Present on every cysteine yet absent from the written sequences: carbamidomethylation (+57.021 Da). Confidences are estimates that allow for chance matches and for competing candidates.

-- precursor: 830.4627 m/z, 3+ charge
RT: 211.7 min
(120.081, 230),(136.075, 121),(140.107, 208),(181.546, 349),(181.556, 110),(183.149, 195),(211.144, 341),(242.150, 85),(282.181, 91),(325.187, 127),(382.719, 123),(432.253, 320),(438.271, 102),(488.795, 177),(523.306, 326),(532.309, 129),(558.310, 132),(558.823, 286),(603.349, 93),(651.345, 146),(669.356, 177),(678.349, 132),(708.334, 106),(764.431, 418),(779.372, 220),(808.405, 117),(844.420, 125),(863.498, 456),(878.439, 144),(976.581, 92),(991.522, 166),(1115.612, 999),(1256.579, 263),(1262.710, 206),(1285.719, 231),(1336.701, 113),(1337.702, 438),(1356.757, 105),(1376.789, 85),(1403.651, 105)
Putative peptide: no confident match

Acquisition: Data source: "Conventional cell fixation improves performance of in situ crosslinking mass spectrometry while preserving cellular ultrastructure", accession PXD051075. Species in the dataset: Escherichia coli and Homo sapiens. Sample conditions: strain: A549; material: cells; treatment: 4% formaldehyde fixation; dose: 1 mM labeling reagent; time: 30 min labeling; medium: Ham's F-12K with 10% FBS. Enzymatic digestion was performed using trypsin. Fragmentation was carried out by HCD, with Orbitrap Eclipse as the instrument.